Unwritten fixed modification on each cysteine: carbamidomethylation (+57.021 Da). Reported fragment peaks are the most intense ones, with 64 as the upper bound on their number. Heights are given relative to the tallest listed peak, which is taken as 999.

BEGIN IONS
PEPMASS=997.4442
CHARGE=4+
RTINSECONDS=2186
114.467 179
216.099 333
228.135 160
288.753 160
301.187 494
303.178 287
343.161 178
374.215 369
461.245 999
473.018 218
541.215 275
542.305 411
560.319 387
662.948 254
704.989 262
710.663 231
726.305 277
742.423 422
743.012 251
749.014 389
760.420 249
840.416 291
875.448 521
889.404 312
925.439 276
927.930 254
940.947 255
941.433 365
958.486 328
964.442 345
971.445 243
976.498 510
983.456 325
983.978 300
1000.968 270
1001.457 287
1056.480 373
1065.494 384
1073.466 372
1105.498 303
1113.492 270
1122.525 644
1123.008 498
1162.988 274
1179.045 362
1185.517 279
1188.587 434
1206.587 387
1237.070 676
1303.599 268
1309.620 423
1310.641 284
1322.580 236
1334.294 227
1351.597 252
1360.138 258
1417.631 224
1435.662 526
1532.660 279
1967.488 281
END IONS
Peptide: TGGIGDSRPPSFHPHAGGGSQENLDNDTETDS[+79.9663]LVSAQR, probability 60%; or TGGIGDSRPPSFHPHAGGGSQENLDNDTET[+79.9663]DSLVSAQR, probability 15%; or TGGIGDSRPPSFHPHAGGGSQENLDNDTETDSLVS[+79.9663]AQR, probability 5%; or something unlisted, probability 20%
The site of the modification is ambiguous.
Source protein: Segment polarity protein dishevelled homolog DVL-3 (DVL3, Q92997); Neutral mass: 3985.748 Da
Peak assignments, taking the likeliest candidate:
- y2, 303.178
- y3, 374.215
- y4, 461.245
- y5, 560.319
- y9, 1056.480
- y10, 1185.517
- b3, 216.099
- b13, 1309.620
- b21 2+, 1000.968
- b22 2+, 1065.494
- b22 3+, 710.663
- b23 2+, 1122.525
- b24 2+, 1179.045
- y5-H2O, 542.305
- y7-H3PO4, 742.423
- y9-H3PO4, 958.486
- y11-H3PO4, 1188.587
- y12-H3PO4, 1303.599
- y13-H3PO4, 1417.631
- y14-H3PO4, 1532.660
- b20-H2O 2+, 927.930
- b23-H2O 2+, 1113.492
- int(NL), 228.135
- int(NLD), 343.161

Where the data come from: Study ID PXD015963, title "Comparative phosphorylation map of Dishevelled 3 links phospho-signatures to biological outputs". The sample originates from Homo sapiens. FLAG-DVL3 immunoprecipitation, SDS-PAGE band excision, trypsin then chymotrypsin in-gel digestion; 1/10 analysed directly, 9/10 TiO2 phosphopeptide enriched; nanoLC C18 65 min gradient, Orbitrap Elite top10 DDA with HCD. Experimental condition: strain: HEK293T; material: cells, anti-FLAG immunoprecipitate (DVL3 gel band); genotype: FLAG-DVL3 overexpression; treatment: CK1ε co-expression; extract: TiO2 phosphopeptide enrichment. Proteins were subjected to digestion with trypsin. Measured on LTQ Orbitrap Elite (HCD).